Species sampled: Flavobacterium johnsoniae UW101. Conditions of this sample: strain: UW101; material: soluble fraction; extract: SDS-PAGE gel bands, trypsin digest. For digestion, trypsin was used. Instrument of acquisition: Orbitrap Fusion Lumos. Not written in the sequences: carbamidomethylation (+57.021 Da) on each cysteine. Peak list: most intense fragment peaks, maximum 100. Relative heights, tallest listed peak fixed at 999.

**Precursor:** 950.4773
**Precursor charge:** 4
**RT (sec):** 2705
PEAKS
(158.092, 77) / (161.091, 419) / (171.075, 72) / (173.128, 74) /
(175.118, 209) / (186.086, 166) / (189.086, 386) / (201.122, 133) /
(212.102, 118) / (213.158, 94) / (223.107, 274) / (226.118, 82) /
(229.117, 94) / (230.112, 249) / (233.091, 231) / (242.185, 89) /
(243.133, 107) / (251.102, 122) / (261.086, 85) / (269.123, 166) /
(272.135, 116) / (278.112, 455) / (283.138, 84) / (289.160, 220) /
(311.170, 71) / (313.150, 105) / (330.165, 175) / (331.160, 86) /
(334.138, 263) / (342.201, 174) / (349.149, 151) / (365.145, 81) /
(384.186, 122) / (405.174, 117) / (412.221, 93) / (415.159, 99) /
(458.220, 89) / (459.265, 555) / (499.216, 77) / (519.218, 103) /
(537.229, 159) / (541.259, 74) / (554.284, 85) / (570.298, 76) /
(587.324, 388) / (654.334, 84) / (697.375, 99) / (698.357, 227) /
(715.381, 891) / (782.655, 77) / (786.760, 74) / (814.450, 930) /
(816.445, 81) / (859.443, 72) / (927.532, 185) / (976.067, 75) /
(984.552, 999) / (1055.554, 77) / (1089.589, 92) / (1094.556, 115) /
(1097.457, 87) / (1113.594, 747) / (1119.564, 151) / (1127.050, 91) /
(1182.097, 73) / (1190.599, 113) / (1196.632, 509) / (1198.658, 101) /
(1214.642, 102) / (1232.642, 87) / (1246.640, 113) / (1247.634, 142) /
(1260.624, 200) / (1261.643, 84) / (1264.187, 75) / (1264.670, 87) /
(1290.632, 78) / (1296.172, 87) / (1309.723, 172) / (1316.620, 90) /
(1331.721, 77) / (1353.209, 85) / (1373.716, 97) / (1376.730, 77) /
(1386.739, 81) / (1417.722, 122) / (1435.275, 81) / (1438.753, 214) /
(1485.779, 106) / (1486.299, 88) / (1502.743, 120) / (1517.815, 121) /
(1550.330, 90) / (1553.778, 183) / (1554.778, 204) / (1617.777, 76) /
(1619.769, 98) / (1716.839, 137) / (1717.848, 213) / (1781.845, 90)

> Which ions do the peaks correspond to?
158.092 (y1-NH3); 161.091 (a2); 171.075 (b2-H2O); 173.128 (internal-TV-CO); 175.118 (y1); 186.086 (internal-NA); 189.086 (b2); 201.122 (internal-TV); 212.102 (internal-TQ-H2O); 213.158 (internal-IV); 223.107 (internal-SY-CO); 229.117 (internal-VE); 230.112 (internal-TQ); 233.091 (internal-SY-H2O); 242.185 (internal-LK); 243.133 (internal-EI); 251.102 (internal-SY); 272.135 (y2-NH3); 278.112 (internal-YN); 289.160 (y2); 313.150 (internal-TQT-H2O); 330.165 (internal-TVE); 331.160 (internal-TQT); 334.138 (b3-H2O); 342.201 (internal-VEI); 349.149 (internal-YNA); 365.145 (internal-SYN); 458.220 (internal-QTVE); 459.265 (y4); 519.218 (b5-H2O); 537.229 (b5); 570.298 (y5-NH3); 587.324 (y5); 698.357 (y6-NH3); 715.381 (y6); 814.450 (y7); 927.532 (y8); 984.552 (y9); 1113.594 (y10); 1196.632 (y11-CH4SO); 1214.642 (y21-CH4SO^2); 1246.640 (y21^2); 1260.624 (y11); 1296.172 (y22^2); 1309.723 (y12-CH4SO); 1373.716 (y12); 1438.753 (y13-CH4SO); 1502.743 (y13); 1553.778 (y14-CH4SO); 1554.778 (y14-CH4SO isotope); 1617.777 (y14); 1716.839 (y15-CH4SO); 1717.848 (y15-CH4SO isotope)

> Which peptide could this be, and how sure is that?
#1 TSYNATQTVEIVLKDLNKYDELM[Oxidation]EGLVQQGINR [0.99]